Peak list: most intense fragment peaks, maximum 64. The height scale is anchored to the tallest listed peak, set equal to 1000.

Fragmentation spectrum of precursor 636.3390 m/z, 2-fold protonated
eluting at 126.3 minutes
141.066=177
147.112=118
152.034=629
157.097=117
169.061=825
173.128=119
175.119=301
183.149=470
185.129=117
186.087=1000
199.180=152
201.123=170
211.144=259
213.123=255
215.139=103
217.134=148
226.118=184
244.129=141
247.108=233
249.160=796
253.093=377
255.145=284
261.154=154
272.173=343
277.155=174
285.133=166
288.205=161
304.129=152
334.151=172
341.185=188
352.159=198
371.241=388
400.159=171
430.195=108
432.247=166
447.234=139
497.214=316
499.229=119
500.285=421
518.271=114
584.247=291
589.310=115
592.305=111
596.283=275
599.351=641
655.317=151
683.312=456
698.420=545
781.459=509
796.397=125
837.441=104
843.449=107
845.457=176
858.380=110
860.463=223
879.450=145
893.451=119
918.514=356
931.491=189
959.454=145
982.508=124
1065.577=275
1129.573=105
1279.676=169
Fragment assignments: y1 (147.112), y3 (261.154), y4 (447.234), y5 (518.271), y6 (589.310), y9 (860.463), y10 (931.491), b2 (213.123), b3 (341.185), y3-NH3 (244.129), a2 (185.129)
Candidate peptides:
* (fo)-ALQASALAAWGGK: 0.35
* other: 0.65

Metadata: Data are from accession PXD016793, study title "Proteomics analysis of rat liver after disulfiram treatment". The sample originates from Rattus norvegicus. Sample conditions: strain: Sprague-Dawley; material: liver; treatment: disulfiram; dose: 100 mg/kg body weight; medium: standard diet; time: 12 weeks. Protein digestion was performed with trypsin. Fragmentation by HCD; spectra measured on Q Exactive.